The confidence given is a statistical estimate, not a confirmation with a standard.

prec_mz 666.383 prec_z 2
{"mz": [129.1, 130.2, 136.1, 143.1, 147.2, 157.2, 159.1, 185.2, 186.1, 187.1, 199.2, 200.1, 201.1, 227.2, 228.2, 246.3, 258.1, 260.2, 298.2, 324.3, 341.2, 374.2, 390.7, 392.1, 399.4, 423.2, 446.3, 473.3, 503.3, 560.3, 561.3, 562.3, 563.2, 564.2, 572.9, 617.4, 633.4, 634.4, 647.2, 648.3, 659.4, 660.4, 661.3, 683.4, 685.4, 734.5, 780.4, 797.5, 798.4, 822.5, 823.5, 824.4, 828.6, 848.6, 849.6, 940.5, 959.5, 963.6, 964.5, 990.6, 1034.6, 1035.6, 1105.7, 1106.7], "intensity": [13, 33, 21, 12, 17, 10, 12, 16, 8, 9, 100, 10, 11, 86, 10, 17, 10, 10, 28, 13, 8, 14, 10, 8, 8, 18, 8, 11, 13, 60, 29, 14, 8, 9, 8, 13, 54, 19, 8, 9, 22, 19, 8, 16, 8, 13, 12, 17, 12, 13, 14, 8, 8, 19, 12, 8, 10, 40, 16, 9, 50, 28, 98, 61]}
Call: ILAADNTPLYIK (confidence 0.99)
PTMs: none | Monoisotopic mass: 1330.7497 Da | Cleavages seen: 9 of 11 | Precursor neutral mass: 1330.751 Da | Order taken from the database: P8-L9
Interpreted peaks:
mz,ion
129.1,y1-H2O
136.1,Y immonium
147.2,y1
199.2,a2
227.2,b2
260.2,y2
298.2,b3
341.2,a4
423.2,y3
633.4,y5
634.4,y5 iso1
734.5,y6
848.6,y7
849.6,y7 iso1
963.6,y8
964.5,y8 iso1
1034.6,y9
1035.6,y9 iso1
1105.7,y10
1106.7,y10 iso1

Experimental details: The protease here was trypsin. These are HCD spectra acquired on Orbitrap Fusion. Fragment m/z values are accurate only to about 0.5.